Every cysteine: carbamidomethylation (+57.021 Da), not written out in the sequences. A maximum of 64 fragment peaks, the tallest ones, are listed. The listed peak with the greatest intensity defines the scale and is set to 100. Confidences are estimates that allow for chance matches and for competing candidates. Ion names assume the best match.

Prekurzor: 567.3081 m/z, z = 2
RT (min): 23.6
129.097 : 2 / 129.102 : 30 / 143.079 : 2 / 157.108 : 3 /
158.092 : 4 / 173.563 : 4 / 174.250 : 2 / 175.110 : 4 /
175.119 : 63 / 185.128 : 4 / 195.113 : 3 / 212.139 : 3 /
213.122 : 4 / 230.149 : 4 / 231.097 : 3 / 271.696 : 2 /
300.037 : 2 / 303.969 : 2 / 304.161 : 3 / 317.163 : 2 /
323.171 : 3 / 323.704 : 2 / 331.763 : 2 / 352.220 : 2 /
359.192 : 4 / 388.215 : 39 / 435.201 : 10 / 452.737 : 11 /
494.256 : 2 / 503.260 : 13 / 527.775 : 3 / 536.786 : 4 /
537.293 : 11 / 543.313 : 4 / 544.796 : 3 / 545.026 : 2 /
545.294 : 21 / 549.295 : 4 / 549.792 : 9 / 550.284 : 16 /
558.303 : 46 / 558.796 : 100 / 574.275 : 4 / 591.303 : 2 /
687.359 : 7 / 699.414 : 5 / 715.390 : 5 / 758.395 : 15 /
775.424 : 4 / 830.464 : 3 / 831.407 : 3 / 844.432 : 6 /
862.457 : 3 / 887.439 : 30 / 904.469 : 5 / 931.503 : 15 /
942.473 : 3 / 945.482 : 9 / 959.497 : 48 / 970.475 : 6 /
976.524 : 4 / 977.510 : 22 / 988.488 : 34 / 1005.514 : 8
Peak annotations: 558.796 precursor-NH3++, 175.119 y1+, 959.497 b8+, 558.303 precursor-H2O++, 388.215 y6++, 988.488 y8-NH3+, 887.439 y7-NH3+, 758.395 y6-NH3+, 931.503 a8+, 503.260 y8++, 452.737 y7++, 435.201 y3+, 1005.514 y8+, 687.359 y5-NH3+, 904.469 y7+, 699.414 b6+, 775.424 y6+, 574.275 y4-NH3+, 213.122 b2-NH3+, 230.149 b2+, 359.192 b3+, 185.128 int(AL), 543.313 b5+, 158.092 y1-NH3+, 157.108 y1-H2O+, 212.139 b2-H2O+, 942.473 b8-NH3+, 231.097 int(TE), 304.161 y2+, 591.303 y4+, 494.256 y8-H2O++
Suggested sequence: KTEALRMER, probability 0.50; else KTEAIRMER, probability 0.50
These differ only by I and L, which have the same mass.
Observed mass: 1132.602 Da

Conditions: Enzyme used for proteolysis: trypsin. Measurements were performed with Orbitrap Fusion as the instrument.